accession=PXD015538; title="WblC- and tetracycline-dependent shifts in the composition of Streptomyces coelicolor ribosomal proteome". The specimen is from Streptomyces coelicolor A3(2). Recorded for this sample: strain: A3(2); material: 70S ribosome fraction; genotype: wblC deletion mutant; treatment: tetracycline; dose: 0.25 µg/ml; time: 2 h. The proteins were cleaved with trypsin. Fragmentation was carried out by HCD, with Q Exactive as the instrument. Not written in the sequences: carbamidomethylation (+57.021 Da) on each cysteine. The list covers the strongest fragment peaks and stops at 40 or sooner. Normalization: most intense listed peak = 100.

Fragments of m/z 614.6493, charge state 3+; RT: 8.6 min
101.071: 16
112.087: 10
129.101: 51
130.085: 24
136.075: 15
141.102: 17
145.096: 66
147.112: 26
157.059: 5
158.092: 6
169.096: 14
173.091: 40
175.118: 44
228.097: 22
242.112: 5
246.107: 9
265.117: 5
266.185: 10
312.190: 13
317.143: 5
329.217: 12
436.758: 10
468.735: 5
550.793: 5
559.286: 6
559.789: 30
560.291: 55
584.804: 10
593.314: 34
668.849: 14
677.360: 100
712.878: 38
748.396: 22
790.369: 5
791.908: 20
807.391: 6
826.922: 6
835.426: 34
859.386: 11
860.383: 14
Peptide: TASSAAPAPSEKGAEVGRR (strong)
Modified residues: none; Formula: C75H128N26O28; Error: -7.1 ppm; Share of listed intensity explained: 62%; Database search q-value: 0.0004; Measured neutral mass: 1840.926 Da
Labelled peaks:
  175.12 y1
  436.76 y8^2
  593.31 y11^2
  677.36 y13^2
  712.88 y14^2
  748.40 y15^2
  791.91 y16^2
  835.43 y17^2
  173.09 b2
  158.09 y1-17
  584.80 y11-17^2
  668.85 y13-17^2
  826.92 y17-17^2
  242.11 b3-18
  145.10 a2
  141.10 internal-AP-28
  169.10 internal-AP
  228.10 internal-ASS-18
  246.11 internal-ASS
  317.14 internal-ASSA
  112.09 imm. R-17